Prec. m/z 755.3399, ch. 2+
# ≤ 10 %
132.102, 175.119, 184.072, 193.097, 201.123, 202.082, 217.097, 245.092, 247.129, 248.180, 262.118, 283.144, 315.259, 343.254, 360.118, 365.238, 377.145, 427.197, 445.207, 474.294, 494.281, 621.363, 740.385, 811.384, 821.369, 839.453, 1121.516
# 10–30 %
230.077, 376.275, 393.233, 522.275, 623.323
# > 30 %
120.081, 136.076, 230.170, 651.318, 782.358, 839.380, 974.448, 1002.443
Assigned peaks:
y1 +L: 132.102
y2 +D: 247.129
b1 +[+229.1629]-Y: 393.233
b2 +E: 522.275
b3 +E: 651.318
b4 +M: 782.358
b5 +G: 839.380
b6 +Y: 1002.443
b5-H2O: 821.369
a1: 365.238
a2: 494.281
a3: 623.323
a5: 811.384
a6: 974.448
internal ND-CO: 202.082
internal ND: 230.077
internal FN: 262.118
internal FND: 377.145
F immonium: 120.081
Y immonium: 136.076
intact tag: 230.170
Proposed peptide: [+229.1629]-YEEMGYFNDL, secure
Modifications: a TMT 6/10/11-plex tag on the N-terminus
Chemical formula: C66[13C]4H97N12[15N]O22S
Mass error: -2.9 ppm
Matched intensity: 83%
Backbone bonds with an ion: 8 of 9
From protein: IP11926p (Dmel\CG11893, Q9VBT2)
Protein positions: 407-416
Residues the ladder does not order: F7-N8

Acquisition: This one is from Drosophila melanogaster. Digestion: trypsin. Which instrument and fragmentation? Orbitrap Fusion and HCD.